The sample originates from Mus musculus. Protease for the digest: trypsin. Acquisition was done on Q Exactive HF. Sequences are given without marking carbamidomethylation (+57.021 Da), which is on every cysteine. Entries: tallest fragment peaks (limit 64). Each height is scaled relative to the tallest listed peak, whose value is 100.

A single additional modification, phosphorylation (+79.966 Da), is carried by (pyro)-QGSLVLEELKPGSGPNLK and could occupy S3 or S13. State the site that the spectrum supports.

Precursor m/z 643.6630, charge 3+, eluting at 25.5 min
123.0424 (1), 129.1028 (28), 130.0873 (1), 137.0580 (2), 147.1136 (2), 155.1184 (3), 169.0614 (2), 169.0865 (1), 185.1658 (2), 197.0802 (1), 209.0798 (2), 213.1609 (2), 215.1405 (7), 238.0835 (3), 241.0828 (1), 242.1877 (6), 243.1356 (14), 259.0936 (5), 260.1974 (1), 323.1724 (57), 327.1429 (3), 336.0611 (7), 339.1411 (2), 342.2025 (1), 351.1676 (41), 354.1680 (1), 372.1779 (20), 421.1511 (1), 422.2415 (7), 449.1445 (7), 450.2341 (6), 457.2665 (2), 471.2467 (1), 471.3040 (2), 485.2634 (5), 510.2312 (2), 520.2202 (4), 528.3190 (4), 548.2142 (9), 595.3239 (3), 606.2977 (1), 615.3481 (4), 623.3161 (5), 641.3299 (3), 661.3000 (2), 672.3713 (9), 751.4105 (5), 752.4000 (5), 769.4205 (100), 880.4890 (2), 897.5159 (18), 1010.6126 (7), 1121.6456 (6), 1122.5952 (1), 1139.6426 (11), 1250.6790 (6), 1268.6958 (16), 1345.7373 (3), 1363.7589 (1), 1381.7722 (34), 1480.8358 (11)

It sits on S3: (pyro)-QGS(ph)LVLEELKPGSGPNLK. The observation of y8 at 769.4205, y9 at 897.5159 and y13 at 1381.7722 is consistent with S3 and inconsistent with S13.

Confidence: 99%
Marked peaks:
y1-18	129.1028
y1-17	130.0873
y1	147.1136
b2	169.0614
internal LV-28	185.1658
internal LV	213.1609
internal LE-28	215.1405
b3-98	238.0835
internal EE-18	241.0828
y2-18	242.1877
internal LE	243.1356
internal EE	259.0936
y2	260.1974
b3	336.0611
internal VLE	342.2025
b4-98	351.1676
internal LEE-18	354.1680
internal LEE	372.1779
a4	421.1511
b4	449.1445
b5-98	450.2341
internal VLEE	471.2467
internal LEEL	485.2634
internal PGSGPN	510.2312
a5	520.2202
y5	528.3190
b5	548.2142
y6	615.3481
b6	661.3000
y7	672.3713
y8-18	751.4105
y8-17	752.4000
y8	769.4205
y9-17	880.4890
y9	897.5159
y10	1010.6126
y11-18	1121.6456
y11	1139.6426
y12-18	1250.6790
y12	1268.6958
y13-18	1363.7589
y13	1381.7722
y14	1480.8358